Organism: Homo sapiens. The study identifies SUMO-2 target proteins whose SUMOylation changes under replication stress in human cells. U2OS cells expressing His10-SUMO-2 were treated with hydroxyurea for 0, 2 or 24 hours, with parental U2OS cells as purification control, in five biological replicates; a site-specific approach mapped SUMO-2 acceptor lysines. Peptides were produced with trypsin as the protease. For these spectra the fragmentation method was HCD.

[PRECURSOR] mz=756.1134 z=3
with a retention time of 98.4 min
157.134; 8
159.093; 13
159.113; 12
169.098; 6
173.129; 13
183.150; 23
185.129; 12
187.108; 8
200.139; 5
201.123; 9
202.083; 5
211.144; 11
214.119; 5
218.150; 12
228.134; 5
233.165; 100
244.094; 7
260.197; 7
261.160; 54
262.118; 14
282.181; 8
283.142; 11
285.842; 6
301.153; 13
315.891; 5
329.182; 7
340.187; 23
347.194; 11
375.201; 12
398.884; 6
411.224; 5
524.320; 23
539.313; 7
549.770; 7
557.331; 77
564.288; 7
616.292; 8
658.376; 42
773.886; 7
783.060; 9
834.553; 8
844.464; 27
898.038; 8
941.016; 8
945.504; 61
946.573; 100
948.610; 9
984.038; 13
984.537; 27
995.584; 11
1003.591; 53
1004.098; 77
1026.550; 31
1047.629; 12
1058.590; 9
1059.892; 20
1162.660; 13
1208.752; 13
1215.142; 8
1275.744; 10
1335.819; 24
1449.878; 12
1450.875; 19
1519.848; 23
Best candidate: LFNPLIRLQLLTWTPLEAK
Assignment confidence: confident
Modifications: none; Calculated mass: 2265.3249 Da; Share of listed intensity explained: 63%; Bonds covered: 10 of 18; Source protein: PAX3- and PAX7-binding protein 1 (PAXBP1, Q9Y5B6); Position in protein: 625-643; Taxon: Homo sapiens; Order taken from the database: L1-F2, L5-L10, P15-L16, A18-K19
Fragment ions: [(159.093, "immonium W"), (183.150, "internal PL-CO"), (200.139, "y2-H2O"), (201.123, "y2-NH3"), (211.144, "internal PL"), (218.150, "y2"), (233.165, "a2"), (261.160, "b2"), (262.118, "internal FN"), (329.182, "y3-H2O"), (340.187, "internal PLE"), (347.194, "y3"), (375.201, "b3"), (411.224, "internal PLEA"), (539.313, "y5-H2O"), (557.331, "y5"), (658.376, "y6"), (844.464, "y7"), (898.038, "y15++"), (945.504, "y8"), (946.573, "y16++"), (1003.591, "y17++"), (1004.098, "y17++ isotope"), (1058.590, "y9"), (1208.752, "b10")]